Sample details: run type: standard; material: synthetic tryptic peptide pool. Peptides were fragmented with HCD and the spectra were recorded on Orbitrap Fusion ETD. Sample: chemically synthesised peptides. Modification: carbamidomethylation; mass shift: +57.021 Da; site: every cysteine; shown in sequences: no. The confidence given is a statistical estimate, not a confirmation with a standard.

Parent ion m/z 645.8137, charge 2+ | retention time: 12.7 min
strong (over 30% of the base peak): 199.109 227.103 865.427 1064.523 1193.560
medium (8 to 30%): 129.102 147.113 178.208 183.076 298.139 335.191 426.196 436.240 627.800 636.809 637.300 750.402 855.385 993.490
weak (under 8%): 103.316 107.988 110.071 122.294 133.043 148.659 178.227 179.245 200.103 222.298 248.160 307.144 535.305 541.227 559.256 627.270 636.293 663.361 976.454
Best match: PEAQDSQVTSTK
Reliability: 0.99
Could also be: none in contention
Modifications: none
Elemental formula: C52H87N15O23
Calculated mass: 1289.6099 Da
Error: +2.3 ppm
Explained intensity: 84%
Bond coverage: 11 of 11
Ion assignments:
129.102: y1-18
147.113: y1
199.109: a2
200.103: int. AQ
227.103: b2
248.160: y2
298.139: b3
335.191: y3
426.196: b4
436.240: y4
535.305: y5
541.227: b5
636.809: precursor-18^2
637.300: precursor-17^2
663.361: y6
750.402: y7
855.385: b8
865.427: y8
976.454: y9-17
993.490: y9
1064.523: y10
1193.560: y11